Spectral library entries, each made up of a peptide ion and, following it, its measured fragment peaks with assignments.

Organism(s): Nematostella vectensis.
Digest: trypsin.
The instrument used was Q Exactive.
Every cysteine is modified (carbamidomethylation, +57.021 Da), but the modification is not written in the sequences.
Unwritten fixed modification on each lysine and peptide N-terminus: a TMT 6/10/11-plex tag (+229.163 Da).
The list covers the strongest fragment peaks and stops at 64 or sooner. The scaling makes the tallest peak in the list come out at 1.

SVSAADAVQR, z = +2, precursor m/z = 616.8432
101.071 = 0.130 immonium Q, 110.071 = 0.219, 112.087 = 0.089 immonium R-NH3, 116.071 = 0.063, 133.043 = 0.075,
136.075 = 0.136, 140.047 = 0.067, 156.076 = 0.064, 158.092 = 0.092 y1-NH3, 175.119 = 0.623 y1,
175.156 = 0.055, 176.159 = 0.114, 187.071 = 0.066 int. AD, 188.159 = 0.101, 210.025 = 0.121,
212.040 = 0.043, 230.170 = 1.000 whole tag, 248.180 = 0.184, 268.139 = 0.106, 286.150 = 0.223 y2-NH3,
289.207 = 0.088 a1, 303.177 = 0.066 y2, 314.164 = 0.109, 315.259 = 0.050, 317.202 = 0.273 b1,
323.191 = 0.058, 328.162 = 0.047, 331.217 = 0.053, 376.275 = 0.165, 380.705 = 0.077,
385.675 = 0.125, 388.275 = 0.092 a2, 402.252 = 0.054, 416.224 = 0.057, 416.268 = 0.150 b2,
433.296 = 0.048, 473.282 = 0.901 y4, 490.262 = 0.060, 503.301 = 0.138 b3, 518.258 = 0.078,
544.227 = 0.050, 571.281 = 0.043 y5-NH3, 574.338 = 0.161 b4, 584.788 = 0.071, 592.347 = 0.045,
595.355 = 0.189, 595.691 = 0.055, 602.369 = 0.141, 645.375 = 0.073 b5, 659.346 = 0.051 y6,
684.422 = 0.113, 715.416 = 0.066, 715.753 = 0.081, 730.382 = 0.068 y7, 760.402 = 0.861 b6,
813.968 = 0.125, 817.415 = 0.176 y8, 831.439 = 0.448 b7, 916.480 = 0.159 y9, 930.505 = 0.165 b8,
1003.512 = 0.183, 1058.546 = 0.101, 1075.554 = 0.419, 1214.665 = 0.106
Confidence: confident, 99%